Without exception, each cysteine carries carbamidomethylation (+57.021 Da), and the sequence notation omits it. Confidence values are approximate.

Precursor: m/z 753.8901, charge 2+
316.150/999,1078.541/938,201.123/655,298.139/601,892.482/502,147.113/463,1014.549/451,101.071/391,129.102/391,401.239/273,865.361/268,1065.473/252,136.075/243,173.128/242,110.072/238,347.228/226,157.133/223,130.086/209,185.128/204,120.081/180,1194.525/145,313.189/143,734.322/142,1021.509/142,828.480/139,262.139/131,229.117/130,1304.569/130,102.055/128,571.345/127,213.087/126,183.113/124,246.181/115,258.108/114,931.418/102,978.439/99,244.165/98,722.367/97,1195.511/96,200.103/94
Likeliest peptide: LSDIGEGIM[Oxidation]EVTVK (99%)
Elemental formula: C64H111N15O24S
Mass error: +0.6 ppm
Matched intensity: 62%
Bond coverage: 8 of 13
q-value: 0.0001
Protein match: Dihydrolipoamide acetyltransferase component of pyruvate dehydrogenase complex (dbt, Q5BKV3)
Residues: 68-81
Observed mass: 1505.766 Da
Peaks accounted for: 102.055 -> Imm-E | 129.102 -> y1-H2O | 130.086 -> y1-NH3 | 147.113 -> y1 | 173.128 -> a2 | 183.113 -> b2-H2O | 201.123 -> b2 | 229.117 -> int(DI) | 246.181 -> y2 | 298.139 -> b3-H2O | 316.150 -> b3 | 347.228 -> y3 | 722.367 -> y6 | 828.480 -> y8-CH4SO | 892.482 -> y8 | 1014.549 -> y10-CH4SO | 1078.541 -> y10

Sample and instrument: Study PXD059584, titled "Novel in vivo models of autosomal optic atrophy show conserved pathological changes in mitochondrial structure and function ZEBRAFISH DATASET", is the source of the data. This one is from Danio rerio. The study tests how loss of Opa1, the gene behind autosomal optic atrophy, affects mitochondrial proteins in vivo, using zebrafish opa1 crispant larvae. Heads of opa1 crispant and buffer-injected control larvae at about 123 hours post fertilisation were compared by label-free proteomics. Recorded for this sample: material: larval heads. Digested with trypsin. Measured on Q Exactive. Note that fragments of known charge are reported as if singly charged.